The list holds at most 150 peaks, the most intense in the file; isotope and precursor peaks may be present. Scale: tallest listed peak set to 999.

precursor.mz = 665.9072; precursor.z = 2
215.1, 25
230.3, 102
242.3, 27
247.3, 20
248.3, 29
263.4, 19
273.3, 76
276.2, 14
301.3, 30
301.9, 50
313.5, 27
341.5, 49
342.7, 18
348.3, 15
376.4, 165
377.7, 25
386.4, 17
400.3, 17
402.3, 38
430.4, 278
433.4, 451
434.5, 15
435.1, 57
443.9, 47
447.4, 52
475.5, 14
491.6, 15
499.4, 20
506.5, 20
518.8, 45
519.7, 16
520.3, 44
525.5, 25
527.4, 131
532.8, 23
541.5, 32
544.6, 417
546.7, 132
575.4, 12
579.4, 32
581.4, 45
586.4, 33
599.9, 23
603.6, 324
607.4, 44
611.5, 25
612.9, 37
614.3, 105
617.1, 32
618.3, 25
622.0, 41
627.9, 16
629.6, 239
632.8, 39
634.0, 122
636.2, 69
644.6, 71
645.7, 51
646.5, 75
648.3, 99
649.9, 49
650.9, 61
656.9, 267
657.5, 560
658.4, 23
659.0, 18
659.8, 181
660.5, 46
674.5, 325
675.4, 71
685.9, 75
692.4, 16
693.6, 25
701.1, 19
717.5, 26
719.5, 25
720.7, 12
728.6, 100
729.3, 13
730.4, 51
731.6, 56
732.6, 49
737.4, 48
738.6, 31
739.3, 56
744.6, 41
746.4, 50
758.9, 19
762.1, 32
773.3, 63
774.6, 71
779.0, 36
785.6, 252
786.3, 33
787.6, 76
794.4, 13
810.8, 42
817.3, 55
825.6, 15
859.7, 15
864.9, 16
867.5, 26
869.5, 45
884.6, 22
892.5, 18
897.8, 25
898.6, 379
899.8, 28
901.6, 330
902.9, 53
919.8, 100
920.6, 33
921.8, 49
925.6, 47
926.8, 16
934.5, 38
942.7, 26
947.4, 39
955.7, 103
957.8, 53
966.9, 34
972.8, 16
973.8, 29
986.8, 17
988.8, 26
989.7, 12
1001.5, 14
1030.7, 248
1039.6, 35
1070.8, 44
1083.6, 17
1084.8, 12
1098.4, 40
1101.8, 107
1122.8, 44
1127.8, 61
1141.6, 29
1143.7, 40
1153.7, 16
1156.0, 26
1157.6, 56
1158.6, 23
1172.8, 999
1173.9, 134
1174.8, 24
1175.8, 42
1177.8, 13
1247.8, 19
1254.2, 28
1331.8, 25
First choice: [TMT6plex]-AENIAGIGK[TMT6plex] (0.99)
PTMs: a TMT 6/10/11-plex tag on the N-terminus and a TMT 6/10/11-plex tag on K9 | Theoretical neutral mass: 1329.8022 Da | Explained intensity: 37% | Bond coverage: 8 of 8 | Protein: Titin (Ttn, A2ASS6) | Observed mass: 1329.800 Da | Specificity: one end was not made by the enzyme | Stretches of unproven order: none
Explained peaks:
- a1, 273.3
- b1, 301.3
- y1, 376.4
- b2, 430.4
- y2, 433.4
- y2+i, 434.5
- b3-NH3, 527.4
- b3, 544.6
- y4, 603.6
- precursor-H2O²⁺, 656.9
- y5, 674.5
- y5+i, 675.4
- b5, 728.6
- b6, 785.6
- y6, 787.6
- b7, 898.6
- y7, 901.6
- b8, 955.7
- y8, 1030.7

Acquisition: Species sampled: Mus musculus. Conditions of this sample: strain: Diversity Outbred; material: heart; mixed in run: 10 mice of ages 6, 12 and 18 months, both sexes. Proteolysis was carried out with trypsin. Instrument: Orbitrap Fusion; fragmentation: CID. The fragment scans are low resolution (about ±0.5 m/z).